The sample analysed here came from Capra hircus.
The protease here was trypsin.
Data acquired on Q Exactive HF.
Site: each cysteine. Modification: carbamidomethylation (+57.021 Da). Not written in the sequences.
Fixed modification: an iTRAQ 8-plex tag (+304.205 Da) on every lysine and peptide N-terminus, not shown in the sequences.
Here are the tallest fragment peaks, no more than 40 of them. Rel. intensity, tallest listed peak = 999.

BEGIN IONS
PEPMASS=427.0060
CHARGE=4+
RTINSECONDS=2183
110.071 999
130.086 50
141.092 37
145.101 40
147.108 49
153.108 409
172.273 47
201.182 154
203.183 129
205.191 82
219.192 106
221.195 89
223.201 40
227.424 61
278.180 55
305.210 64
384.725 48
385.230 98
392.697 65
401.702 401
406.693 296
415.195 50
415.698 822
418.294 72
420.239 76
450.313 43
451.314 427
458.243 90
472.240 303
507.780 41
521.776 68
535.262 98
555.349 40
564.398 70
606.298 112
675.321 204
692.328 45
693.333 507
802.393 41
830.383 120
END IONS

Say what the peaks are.
110.071,immonium H
305.210,whole tag
406.693,b5-18^2
415.698,b5^2
420.239,b1
451.314,y1
472.240,b6^2
521.776,b7^2
535.262,b2
564.398,y2
606.298,b3
675.321,b4-18
693.333,b4
802.393,a5
830.383,b5

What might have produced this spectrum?
DDASHLVVLK
Conf.: 0.99

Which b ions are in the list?
b1, b2, b3, b4, b5, b6 and b7.

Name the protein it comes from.
CCM2 scaffold protein (CCM2, A0A8C2NG51), residues 166 to 175 (other genes whose proteins hold it: 1).

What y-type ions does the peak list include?
y1 and y2.

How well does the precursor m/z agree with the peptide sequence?
The mass error is -4.8 ppm, as the calculated m/z is 427.0081.